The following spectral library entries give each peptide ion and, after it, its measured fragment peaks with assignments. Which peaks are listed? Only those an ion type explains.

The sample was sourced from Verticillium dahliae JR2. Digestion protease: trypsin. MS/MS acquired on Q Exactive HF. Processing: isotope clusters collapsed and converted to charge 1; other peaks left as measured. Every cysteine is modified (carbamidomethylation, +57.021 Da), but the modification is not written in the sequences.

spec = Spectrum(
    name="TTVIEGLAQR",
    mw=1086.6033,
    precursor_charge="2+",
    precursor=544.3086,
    peakList={86.097: (642, "immonium L/I"), 175.106: (142, "a(2)+"), 175.121: (138, "y(1)+"), 185.092: (508, "b(2)-H2O+"), 201.125: (108, "internal-TV"), 203.104: (318, "b(2)+"), 284.160: (730, "b(3)-H2O+"), 302.172: (146, "b(3)+"), 374.211: (147, "y(3)+"), 673.365: (745, "y(6)+"), 786.448: (999, "y(7)+"), 885.509: (410, "y(8)+")}
)
Confidence: 0.99

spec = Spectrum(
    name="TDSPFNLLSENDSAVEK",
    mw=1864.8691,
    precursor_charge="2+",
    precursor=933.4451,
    peakList={147.113: (41, "y(1)+"), 185.092: (38, "internal-SP"), 217.082: (35, "b(2)+"), 217.134: (130, "internal-PF-CO"), 228.133: (47, "internal-NL"), 229.118: (41, "internal-VE"), 245.129: (57, "internal-PF"), 258.145: (42, "y(2)-H2O+"), 276.156: (102, "y(2)+"), 286.104: (34, "b(3)-H2O+"), 341.220: (32, "internal-NLL"), 359.170: (250, "internal-PFN"), 375.224: (105, "y(3)+"), 446.262: (46, "y(4)+"), 472.253: (124, "internal-PFNL"), 533.293: (50, "y(5)+"), 548.227: (37, "b(5)+"), 645.251: (133, "b(6)-NH3+"), 757.344: (48, "b(7)-H2O+"), 758.330: (35, "b(7)-NH3+"), 762.359: (155, "y(7)+"), 775.360: (138, "b(7)+"), 870.432: (31, "b(8)-H2O+"), 888.452: (40, "b(8)+"), 891.399: (148, "y(8)+"), 978.441: (999, "y(9)+"), 1091.526: (855, "y(10)+"), 1204.589: (141, "y(11)+"), 1318.655: (186, "y(12)+")}
)
Confidence: 0.99